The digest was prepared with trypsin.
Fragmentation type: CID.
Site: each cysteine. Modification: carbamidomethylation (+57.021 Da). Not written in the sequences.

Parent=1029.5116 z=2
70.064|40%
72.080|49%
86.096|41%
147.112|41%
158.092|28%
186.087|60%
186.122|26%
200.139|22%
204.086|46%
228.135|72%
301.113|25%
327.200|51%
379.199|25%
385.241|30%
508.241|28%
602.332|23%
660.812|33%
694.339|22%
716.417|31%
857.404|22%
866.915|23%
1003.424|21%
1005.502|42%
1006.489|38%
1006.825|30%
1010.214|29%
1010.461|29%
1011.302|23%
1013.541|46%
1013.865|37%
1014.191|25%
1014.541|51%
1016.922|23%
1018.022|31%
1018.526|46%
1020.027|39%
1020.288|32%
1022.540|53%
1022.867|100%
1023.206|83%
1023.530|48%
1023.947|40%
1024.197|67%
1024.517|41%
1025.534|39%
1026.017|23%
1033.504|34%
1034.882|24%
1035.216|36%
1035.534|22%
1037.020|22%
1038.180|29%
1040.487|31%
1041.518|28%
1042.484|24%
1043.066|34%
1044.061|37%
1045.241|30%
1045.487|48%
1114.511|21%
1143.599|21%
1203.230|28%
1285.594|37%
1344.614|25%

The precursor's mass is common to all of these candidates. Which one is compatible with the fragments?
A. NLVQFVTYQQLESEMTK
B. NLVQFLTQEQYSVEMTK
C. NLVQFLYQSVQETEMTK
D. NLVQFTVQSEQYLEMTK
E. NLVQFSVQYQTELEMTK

B (NLVQFLTQEQYSVEMTK). Totals of matched b and y ions: 6 for A, 9 for B, 6 for C, 6 for D and 6 for E.

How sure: 99%
Ion assignments:
- 72.08: V immonium
- 86.10: L/I immonium
- 147.11: y1+
- 200.14: a2+
- 228.14: b2+
- 327.20: b3+
- 379.20: y3+
- 508.24: y4+
- 602.33: b5+
- 694.34: y6+
- 857.40: y7+
- 1114.51: y9+